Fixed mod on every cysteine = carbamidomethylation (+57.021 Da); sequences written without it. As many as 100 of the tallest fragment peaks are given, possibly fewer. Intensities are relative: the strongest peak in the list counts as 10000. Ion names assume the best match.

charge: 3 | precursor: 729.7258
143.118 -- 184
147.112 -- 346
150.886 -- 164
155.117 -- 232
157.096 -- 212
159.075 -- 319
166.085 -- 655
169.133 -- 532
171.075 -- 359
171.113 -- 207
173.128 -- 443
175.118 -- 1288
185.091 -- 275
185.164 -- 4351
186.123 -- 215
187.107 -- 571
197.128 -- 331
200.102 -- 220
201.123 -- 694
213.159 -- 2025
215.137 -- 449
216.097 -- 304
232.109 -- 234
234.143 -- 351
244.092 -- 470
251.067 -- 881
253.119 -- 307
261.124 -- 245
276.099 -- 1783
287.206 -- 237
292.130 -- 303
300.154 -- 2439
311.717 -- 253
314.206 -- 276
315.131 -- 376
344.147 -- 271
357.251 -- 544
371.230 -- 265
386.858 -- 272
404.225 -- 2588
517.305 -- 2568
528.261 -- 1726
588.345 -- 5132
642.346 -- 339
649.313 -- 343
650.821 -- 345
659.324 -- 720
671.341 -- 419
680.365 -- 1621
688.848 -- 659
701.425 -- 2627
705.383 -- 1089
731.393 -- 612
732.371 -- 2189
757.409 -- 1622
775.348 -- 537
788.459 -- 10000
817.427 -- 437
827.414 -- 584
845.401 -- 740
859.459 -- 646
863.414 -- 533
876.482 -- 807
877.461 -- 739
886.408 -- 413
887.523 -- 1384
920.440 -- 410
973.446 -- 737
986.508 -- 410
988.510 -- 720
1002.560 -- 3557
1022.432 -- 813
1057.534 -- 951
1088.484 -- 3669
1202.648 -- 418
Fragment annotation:
m/z 159.075: int. TG
m/z 173.128: int. SL-28
m/z 175.118: y1
m/z 185.164: a2
m/z 186.123: int. GK
m/z 187.107: int. SV
m/z 197.128: int. IT-18
m/z 200.102: int. AQ
m/z 201.123: int. SL
m/z 213.159: b2
m/z 215.137: int. IT
m/z 216.097: int. TGG
m/z 244.092: int. QD
m/z 314.206: b3
m/z 315.131: int. DAQ
m/z 371.230: b4
m/z 404.225: y3
m/z 517.305: y4
m/z 588.345: y5
m/z 650.821: b13^2
m/z 701.425: y6
m/z 788.459: y7
m/z 827.414: b17-17^2
m/z 887.523: y8
m/z 986.508: b10
m/z 1002.560: y9
m/z 1057.534: b11
Peptide: VITGGKSVEDAQDVSLALTQR
ID confidence: confident
Alternatives: nothing close
PTMs: none | Molecular formula: C92H159N27O34 | Precursor mass error: +0.6 ppm | Matched intensity: 56% | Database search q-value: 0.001 | Taxon: Homo sapiens | Precursor neutral mass: 2186.156 Da | Stretches of unproven order: V1-I2, G5-D10, T19-Q20

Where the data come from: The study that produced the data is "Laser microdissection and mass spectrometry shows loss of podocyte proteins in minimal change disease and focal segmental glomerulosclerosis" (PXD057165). Organism of origin: Homo sapiens. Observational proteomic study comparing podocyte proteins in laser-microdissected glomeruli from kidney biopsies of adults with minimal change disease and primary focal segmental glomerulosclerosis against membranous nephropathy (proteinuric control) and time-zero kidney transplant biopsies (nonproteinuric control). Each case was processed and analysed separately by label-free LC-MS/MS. Recorded for this sample: material: kidney glomeruli (laser-microdissected, FFPE biopsy); clinical group: membranous nephropathy. Proteolysis was carried out with trypsin. Data acquired on Q Exactive.